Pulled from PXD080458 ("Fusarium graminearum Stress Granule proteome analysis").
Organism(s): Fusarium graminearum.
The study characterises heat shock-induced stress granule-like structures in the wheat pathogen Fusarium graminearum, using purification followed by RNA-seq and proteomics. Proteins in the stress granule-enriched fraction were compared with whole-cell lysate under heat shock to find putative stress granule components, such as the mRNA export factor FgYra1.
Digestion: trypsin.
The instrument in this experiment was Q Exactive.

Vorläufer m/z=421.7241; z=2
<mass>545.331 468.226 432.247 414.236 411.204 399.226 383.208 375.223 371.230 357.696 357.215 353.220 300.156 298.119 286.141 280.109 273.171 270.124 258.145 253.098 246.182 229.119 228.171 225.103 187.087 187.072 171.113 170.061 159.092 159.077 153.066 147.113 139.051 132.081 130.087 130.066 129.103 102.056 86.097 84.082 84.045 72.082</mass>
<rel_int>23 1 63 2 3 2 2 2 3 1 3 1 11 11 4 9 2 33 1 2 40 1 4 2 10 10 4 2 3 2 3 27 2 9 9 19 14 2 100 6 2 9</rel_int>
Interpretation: [-17.0265]-QWLGEVK - 0.99
PTMs: cyclisation to pyroglutamate on the N-terminus; Error: +0.3 ppm; Explained intensity: 88%; Protein: Aspartate aminotransferase (FUG_LOCUS296850, A0A4U9FAG3); Organism: Gibberella zeae
Fragment annotation: 147.113 [y1], 246.182 [y2], 375.223 [y3], 432.247 [y4], 545.331 [y5], 273.171 [y5++], 298.119 [b2], 411.204 [b3], 468.226 [b4], 129.103 [y1-H2O], 130.087 [y1-NH3], 228.171 [y2-H2O], 357.215 [y3-H2O], 414.236 [y4-H2O], 357.696 [y6-NH3++], 280.109 [b2-H2O], 84.045 [a1], 270.124 [a2], 383.208 [a3], 159.077 [internal GE-CO], 171.113 [internal LG], 187.072 [internal GE], 229.119 [internal EV], 286.141 [internal GEV], 300.156 [internal LGE], 399.226 [internal LGEV], 72.082 [V immonium], 84.082 [K-NH3 immonium], 86.097 [L/I immonium], 102.056 [E immonium], 159.092 [W immonium]